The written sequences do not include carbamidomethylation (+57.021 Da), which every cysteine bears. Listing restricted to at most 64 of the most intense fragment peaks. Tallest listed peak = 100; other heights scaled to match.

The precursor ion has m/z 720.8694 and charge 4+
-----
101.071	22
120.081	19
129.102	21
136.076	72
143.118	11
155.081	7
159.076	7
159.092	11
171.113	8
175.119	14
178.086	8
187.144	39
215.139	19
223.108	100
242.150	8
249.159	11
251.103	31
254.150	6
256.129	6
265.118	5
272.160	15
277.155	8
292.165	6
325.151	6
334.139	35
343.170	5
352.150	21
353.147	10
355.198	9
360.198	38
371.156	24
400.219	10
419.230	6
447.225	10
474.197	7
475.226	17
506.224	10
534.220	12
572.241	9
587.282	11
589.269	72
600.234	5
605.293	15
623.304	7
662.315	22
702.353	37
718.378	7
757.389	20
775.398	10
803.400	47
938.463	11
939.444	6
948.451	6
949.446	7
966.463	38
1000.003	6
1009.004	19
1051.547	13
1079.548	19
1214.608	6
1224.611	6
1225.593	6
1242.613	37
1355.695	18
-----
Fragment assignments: imm Q 101.07; imm Y 136.08; internal-GL-CO 143.12; internal-PG 155.08; internal-TG 159.08; internal-GL 171.11; y1 175.12; internal-TI-CO 187.14; internal-TI 215.14; a2 223.11; internal-LQ 242.15; internal-IY-CO 249.16; b2 251.10; internal-ITG-H2O 254.15; internal-PGT 256.13; internal-YT 265.12; internal-ITG 272.16; internal-IY 277.16; internal-YK 292.17; b3-H2O 334.14; y3-NH3 343.17; b3 352.15; y3 360.20; internal-PGTD 371.16; internal-TGLQ 400.22; b4-H2O 447.23; y4 475.23; internal-PGTDY 534.22; y5-NH3 572.24; y5 589.27; b6-H2O 605.29; b6 623.30; internal-PGTDYK 662.32; y6 702.35; b7-H2O 718.38; y7 803.40; y8-H2O 948.45; y8-NH3 949.45; y8 966.46; y17-H2O 2+ 1000.00; y17 2+ 1009.00; y9 1079.55; y10-H2O 1224.61; y10-NH3 1225.59; y10 1242.61; y11 1355.70
Suggested sequence: SYTITGLQPGTDYKIYLYTLNDNAR, probability 99%
Modifications: none
Precursor error: +5.0 ppm
Matched intensity: 83%
Cleavages seen: 14 of 24
Species: Homo sapiens
Observed mass: 2879.448 Da
Order not shown by the fragments: S1-Y2, I4-G6, L7-Q8, P9-K14, N23-A24

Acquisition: The sample was taken from Homo sapiens. Sample details: material: breast tumour tissue (FFPE) spiked with super-SILAC mix. Peptides were produced with trypsin as the protease. For these spectra the fragmentation method was HCD.